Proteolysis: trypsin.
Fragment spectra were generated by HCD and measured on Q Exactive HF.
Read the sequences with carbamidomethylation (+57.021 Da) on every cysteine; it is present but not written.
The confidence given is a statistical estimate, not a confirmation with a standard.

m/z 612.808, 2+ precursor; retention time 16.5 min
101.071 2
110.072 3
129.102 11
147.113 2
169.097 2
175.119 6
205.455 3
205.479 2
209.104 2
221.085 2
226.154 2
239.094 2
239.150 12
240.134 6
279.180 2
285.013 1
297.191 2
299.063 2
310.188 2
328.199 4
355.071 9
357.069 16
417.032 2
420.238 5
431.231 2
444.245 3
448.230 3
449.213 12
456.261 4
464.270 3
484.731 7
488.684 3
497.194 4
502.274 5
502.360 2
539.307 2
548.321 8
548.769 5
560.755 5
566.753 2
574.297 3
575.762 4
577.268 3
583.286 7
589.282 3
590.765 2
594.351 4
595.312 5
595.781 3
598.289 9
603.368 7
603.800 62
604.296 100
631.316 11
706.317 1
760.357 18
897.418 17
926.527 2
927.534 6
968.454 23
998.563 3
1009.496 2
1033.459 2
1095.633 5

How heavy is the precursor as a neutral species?
Computed: 1223.601 Da. Method: (m/z − 1.00728) × 2.

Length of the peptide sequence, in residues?
The peptide is 11 residues long.

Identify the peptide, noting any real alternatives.
QKAHEEANAAR [0.99]

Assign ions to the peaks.
y1 (175.12); y5 (502.27); y6 (631.32); y7 (760.36); y8 (897.42); y8++ (449.21); y9 (968.45); y9++ (484.73); b3 (328.20); b2-H2O (239.15); b2-NH3 (240.13); b3-H2O (310.19); b4-NH3 (448.23); b5-NH3 (577.27); b6-NH3 (706.32); a1 (101.07); p-H2O++ (603.80); p-NH3++ (604.30); AH internal (209.10); immonium H (110.07)

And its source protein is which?
U4/U6 small nuclear ribonucleoprotein Prp3 (PRPF3, O43395), residues 508 to 518.

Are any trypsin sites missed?
The number of missed sites is 1: after K2.

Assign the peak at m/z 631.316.
m/z 631.316: y6, the last 6 residues (EANAAR), charge 1+.

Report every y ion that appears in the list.
y1, y5, y6, y7, y8 and y9.